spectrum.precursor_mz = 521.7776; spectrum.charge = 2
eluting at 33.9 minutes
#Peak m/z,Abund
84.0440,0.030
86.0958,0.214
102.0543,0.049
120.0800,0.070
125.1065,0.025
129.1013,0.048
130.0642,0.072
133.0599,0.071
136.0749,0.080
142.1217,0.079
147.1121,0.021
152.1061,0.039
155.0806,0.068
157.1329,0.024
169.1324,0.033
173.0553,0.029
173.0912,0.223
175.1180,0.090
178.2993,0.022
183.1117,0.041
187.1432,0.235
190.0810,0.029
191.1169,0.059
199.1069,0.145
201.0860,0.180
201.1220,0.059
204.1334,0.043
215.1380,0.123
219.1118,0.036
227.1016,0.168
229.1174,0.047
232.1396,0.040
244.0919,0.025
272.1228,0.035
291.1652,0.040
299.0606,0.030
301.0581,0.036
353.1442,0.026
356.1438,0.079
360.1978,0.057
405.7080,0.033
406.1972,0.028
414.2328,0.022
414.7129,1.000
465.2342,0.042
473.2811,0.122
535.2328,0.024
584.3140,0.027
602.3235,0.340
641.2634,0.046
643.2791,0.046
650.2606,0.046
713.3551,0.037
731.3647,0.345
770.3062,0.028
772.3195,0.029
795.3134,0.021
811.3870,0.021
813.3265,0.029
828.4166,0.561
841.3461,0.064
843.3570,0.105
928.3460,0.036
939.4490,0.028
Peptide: LTPEELQGR, 99%
Mods: none
Elemental formula: C44H75N13O16
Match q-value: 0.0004
Measured neutral mass: 1041.541 Da
Order not fixed by the main ion series: none
Fragment assignments:
  175.1180 y1
  232.1396 y2
  360.1978 y3
  473.2811 y4
  602.3235 y5
  731.3647 y6
  828.4166 y7
  414.7129 y7^2+
  465.2342 y8^2+
  215.1380 b2
  584.3140 y5-H2O
  713.3551 y6-H2O
  811.3870 y7-NH3
  405.7080 y7-H2O^2+
  406.1972 y7-NH3^2+
  187.1432 a2
  199.1069 TP internal
  227.1016 PE internal
  356.1438 PEE internal
  84.0440 E-H2O immonium
  86.0958 L/I immonium
  102.0543 E immonium

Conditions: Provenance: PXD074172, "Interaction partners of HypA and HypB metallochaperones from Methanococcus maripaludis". Taxonomy: Methanococcus maripaludis. Sample details: material: Strep-Tactin affinity-purified protein complexes. Protease used: trypsin. Data acquired on Orbitrap Fusion Lumos.